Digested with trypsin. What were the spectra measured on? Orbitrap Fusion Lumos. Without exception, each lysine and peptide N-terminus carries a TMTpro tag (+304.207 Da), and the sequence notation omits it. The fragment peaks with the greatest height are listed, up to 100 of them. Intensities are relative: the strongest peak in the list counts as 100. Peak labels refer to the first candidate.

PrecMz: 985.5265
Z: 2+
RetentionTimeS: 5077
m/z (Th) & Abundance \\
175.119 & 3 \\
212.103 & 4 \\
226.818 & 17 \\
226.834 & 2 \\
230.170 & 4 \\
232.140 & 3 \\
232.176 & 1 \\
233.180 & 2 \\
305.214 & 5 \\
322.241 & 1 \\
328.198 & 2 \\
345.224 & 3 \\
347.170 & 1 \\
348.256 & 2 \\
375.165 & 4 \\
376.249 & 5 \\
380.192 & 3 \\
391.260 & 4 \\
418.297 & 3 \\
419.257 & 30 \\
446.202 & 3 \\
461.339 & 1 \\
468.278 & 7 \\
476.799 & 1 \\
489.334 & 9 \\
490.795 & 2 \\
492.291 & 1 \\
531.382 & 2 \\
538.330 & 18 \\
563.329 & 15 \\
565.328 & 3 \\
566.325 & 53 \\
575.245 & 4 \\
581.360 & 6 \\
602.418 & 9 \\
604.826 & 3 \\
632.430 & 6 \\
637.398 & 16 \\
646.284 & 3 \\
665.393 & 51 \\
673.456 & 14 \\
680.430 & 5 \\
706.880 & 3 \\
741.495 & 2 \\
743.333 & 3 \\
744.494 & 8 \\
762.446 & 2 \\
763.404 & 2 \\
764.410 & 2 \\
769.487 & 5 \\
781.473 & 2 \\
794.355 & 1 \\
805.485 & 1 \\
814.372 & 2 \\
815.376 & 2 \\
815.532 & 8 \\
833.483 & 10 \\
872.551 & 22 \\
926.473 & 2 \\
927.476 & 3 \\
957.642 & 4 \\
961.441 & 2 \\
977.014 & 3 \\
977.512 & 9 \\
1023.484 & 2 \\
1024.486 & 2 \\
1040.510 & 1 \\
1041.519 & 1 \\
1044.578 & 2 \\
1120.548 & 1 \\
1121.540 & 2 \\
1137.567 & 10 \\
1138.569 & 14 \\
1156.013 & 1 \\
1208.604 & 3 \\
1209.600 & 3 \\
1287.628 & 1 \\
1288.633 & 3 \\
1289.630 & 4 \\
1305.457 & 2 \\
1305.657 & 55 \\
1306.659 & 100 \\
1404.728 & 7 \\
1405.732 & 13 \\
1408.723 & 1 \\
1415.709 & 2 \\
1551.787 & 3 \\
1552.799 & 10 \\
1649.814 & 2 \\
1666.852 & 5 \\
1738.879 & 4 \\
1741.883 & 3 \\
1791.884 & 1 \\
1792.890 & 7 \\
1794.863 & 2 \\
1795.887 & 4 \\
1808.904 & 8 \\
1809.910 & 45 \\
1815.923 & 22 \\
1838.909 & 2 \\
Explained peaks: 175.119 y1, 232.140 y2, 345.224 y3, 492.291 y4, 563.329 y5, 763.404 y7, 926.473 y8, 1040.510 y9, 1137.567 y10, 1208.604 y11, 1305.657 y12, 1404.728 y13, 1551.787 y14, 419.257 b1, 566.325 b2, 665.393 b3, 762.446 b4, 833.483 b5, 1044.578 b7, 328.198 y3-NH3, 1023.484 y9-NH3, 1120.548 y10-NH3, 1288.633 y12-NH3, 391.260 a1, 538.330 a2, 637.398 a3, 805.485 a5, 977.014 p-NH3^2, 375.165 int PNY, 380.192 int PAPN, 446.202 int APNY, 575.245 int PNYAE, 646.284 int PNYAEA, 305.214 whole tag, 927.476 y8 iso1, 1024.486 y9-NH3 iso1, 1041.519 y9 iso1, 1138.569 y10 iso1, 1209.600 y11 iso1, 1289.630 y12-NH3 iso1
Best hit: NFVPAPNYAEAFLGR, 99%
Chemical formula: C86[13C]7H137N21[15N]2O24
Calculated mass: 1969.0382 Da
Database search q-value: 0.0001
Order not shown by the fragments: A9-E10